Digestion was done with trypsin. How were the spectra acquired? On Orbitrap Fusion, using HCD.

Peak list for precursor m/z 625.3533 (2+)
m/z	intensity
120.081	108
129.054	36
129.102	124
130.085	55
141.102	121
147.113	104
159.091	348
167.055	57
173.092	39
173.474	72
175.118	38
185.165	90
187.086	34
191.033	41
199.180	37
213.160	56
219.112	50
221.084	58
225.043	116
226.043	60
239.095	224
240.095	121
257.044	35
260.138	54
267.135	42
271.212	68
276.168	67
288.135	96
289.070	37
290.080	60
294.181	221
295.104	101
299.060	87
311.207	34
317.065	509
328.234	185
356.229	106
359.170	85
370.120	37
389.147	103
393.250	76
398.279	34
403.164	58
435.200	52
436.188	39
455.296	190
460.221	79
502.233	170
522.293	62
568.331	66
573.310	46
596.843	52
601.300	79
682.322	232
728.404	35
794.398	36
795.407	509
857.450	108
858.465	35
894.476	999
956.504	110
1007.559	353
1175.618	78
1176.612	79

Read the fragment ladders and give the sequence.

For precursor m/z 625.3533 and charge 2+: neutral mass 1248.692 Da.

y series read C-terminus first; origin at water plus a proton (19.018):
y1 147.113: +128.095 = K
y2 294.181: +147.068 = F
y3 393.250: +99.069 = V
y4 522.293: +129.043 = E
y5 682.322: +160.029 = C(+57.02)
y6 795.407: +113.085 = L/I
y7 894.476: +99.069 = V
y8 1007.559: +113.083 = L/I
MH+ - last y ion: 242.14 = possibly E + L/I, or K + N (order not shown)

We read the b series from the N-terminus, starting from a proton (1.007):
b(n) 356.229: +355.222 = a gap, not read here
b(n) 455.296: +99.067 = V
b(n) 857.450: +402.154 = a gap, not read here
Difference between MH+ less water and the last b ion: 374.24 = a gap, not read here

What the steps support is {242.14}LVLC[Carbamidomethyl]EVFK; they leave the rest open. L stands for leucine or isoleucine, which have the same mass.

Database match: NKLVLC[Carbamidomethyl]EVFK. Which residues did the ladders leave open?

242.14 Da is NK, whose residues add up to 242.138.
Its calculated mass is 1248.690 Da, and the precursor gives 1248.692.

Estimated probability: 99%
What each peak is: y7 at 894.476, y6 at 795.407, y8 at 1007.559, y5 at 682.322, y2 at 294.181, b4 at 455.296, a3 at 328.234, int. VLC[Carbamidomethyl]E at 502.233, y1-H2O at 129.102, b7 at 857.450, imm(F) at 120.081, b3 at 356.229, y1 at 147.113, int. C[Carbamidomethyl]EV at 389.147, int. LV-CO at 185.165, y3 at 393.250, y2-H2O at 276.168, y9^2 at 568.331, y4 at 522.293, int. C[Carbamidomethyl]E at 290.080, int. LC[Carbamidomethyl]E at 403.164, int. LV at 213.160, y1-NH3 at 130.085